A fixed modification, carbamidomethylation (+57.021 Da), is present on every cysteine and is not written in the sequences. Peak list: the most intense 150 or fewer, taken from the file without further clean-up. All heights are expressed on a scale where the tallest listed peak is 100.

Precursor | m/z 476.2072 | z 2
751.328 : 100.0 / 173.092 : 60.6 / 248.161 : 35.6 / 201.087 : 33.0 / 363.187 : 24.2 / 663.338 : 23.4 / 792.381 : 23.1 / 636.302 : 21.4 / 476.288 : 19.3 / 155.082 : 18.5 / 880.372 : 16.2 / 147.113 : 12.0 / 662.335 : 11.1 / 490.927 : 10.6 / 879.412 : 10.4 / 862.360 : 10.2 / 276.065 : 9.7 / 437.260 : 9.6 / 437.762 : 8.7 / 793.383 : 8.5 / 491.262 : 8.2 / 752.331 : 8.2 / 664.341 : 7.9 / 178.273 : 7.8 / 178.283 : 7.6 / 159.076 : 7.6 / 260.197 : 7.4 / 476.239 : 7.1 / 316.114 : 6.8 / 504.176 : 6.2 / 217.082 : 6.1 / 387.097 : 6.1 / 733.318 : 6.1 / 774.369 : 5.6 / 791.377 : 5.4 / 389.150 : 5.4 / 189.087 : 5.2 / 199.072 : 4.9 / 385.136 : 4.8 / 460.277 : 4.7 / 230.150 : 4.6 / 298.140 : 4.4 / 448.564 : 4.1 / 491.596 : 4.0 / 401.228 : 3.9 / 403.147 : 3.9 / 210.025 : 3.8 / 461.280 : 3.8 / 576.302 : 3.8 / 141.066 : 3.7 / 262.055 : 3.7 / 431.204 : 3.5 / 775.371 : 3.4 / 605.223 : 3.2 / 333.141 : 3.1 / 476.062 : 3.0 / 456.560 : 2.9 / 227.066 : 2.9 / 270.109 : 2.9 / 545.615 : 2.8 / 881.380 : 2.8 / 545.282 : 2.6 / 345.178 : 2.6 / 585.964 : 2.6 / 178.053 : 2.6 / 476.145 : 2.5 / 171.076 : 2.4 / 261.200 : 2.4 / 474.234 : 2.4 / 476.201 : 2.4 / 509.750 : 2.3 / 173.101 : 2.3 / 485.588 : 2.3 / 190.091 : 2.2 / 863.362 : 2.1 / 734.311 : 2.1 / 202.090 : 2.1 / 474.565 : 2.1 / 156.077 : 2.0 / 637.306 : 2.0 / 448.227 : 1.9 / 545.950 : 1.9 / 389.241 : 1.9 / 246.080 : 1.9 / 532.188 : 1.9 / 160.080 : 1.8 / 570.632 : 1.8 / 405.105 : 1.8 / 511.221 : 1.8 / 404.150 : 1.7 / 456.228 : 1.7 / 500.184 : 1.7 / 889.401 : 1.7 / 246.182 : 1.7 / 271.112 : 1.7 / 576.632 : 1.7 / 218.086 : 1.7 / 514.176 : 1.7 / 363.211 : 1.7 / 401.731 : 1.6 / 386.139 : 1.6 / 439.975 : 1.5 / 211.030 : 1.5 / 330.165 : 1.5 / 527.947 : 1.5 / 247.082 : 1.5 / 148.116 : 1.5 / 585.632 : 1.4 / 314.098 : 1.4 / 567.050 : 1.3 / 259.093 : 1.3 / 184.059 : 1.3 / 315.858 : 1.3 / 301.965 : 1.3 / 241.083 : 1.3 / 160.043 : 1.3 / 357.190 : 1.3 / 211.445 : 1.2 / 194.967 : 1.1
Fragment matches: y1 147.113 | y1 13C 148.116 | a2 173.092 | int(DT-CO) 189.087 | int(DT-H2O) 199.072 | b2 201.087 | b2 13C 202.090 | int(DT) 217.082 | int(DT) 13C 218.086 | y2-H2O 230.150 | y2 248.161 | int(DC) 276.065 | b3 316.114 | int(IDT) 330.165 | y3-H2O 345.178 | y3 363.187 | int(EDC-H2O) 387.097 | int(DCI) 389.150 | int(EDC) 405.105 | int(DCID) 504.176 | y5 636.302 | y5 13C 637.306 | y6-H2O 733.318 | y6 751.328 | y6 13C 752.331 | y7-H2O 862.360 | y7-H2O 13C 863.362 | y7 880.372 | y7 13C 881.380
Call: AEDCIDTK, probability 0.99
Modifications: only the fixed ones; Elemental formula: C37H62N10O17S; Calculated monoisotopic mass: 950.4015 Da; Mass error: -1.7 ppm; Matched intensity: 52%; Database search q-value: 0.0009; Protein match: Fanconi anemia group J protein (BRIP1, Q9BX63); Species: Homo sapiens; Precursor neutral mass: 950.400 Da
Probably co-isolated: ASESDAEIK, charge 2, m/z 475.23; its peaks: b2 159.076 | y2 260.197 | y3 389.241 | y4 460.277 | y6 662.335 | y7 791.377

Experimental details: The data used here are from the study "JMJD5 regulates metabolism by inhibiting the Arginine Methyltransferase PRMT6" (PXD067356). Species listed for the study: Homo sapiens and Mus musculus. Conditions of this sample: genotype: JMJD5 catalytically dead mutant. Proteolysis: trypsin. Instrument and fragmentation method: Orbitrap Fusion Lumos, HCD.